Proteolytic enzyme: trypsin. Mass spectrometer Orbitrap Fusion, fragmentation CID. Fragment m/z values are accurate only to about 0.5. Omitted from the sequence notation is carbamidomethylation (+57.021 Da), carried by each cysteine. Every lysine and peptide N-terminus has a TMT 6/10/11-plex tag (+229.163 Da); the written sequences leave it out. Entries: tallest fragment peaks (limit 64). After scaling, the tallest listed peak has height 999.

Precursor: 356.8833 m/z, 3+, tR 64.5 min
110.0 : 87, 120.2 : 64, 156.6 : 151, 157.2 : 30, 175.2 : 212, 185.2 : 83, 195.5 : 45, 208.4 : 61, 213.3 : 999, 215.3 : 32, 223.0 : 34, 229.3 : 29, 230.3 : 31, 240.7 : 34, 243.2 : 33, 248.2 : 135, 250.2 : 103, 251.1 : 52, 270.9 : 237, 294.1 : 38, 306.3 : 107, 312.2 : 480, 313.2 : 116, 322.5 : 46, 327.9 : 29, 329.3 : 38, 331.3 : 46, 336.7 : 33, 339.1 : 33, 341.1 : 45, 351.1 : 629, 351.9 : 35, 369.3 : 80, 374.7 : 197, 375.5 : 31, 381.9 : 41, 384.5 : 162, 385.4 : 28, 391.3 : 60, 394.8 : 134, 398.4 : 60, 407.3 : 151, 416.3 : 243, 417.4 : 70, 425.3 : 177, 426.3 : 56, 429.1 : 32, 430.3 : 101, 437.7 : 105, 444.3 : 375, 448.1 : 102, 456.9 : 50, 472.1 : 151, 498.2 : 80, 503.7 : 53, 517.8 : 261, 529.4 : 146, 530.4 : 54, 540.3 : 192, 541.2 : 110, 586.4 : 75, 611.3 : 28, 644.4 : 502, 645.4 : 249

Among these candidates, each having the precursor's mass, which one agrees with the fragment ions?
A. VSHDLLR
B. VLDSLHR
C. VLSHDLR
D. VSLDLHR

D
Counting the matched b and y ions gives 5 for A, 8 for B, 7 for C and 12 for D.

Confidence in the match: 99%
Marked peaks: imm(H) 110.0, y_2++ 156.6, y_1 175.2, y_3++ 213.3, y_4++ 270.9, y_2-H2O 294.1, y_2 312.2, b_1 329.3, prec-H2O+++ 351.1, y_3-H2O 407.3, b_2 416.3, b_2 isotope 417.4, y_3 425.3, y_3 isotope 426.3, b_6++ 448.1, b_3 529.4, b_3 isotope 530.4, y_4 540.3, b_4 644.4, b_4 isotope 645.4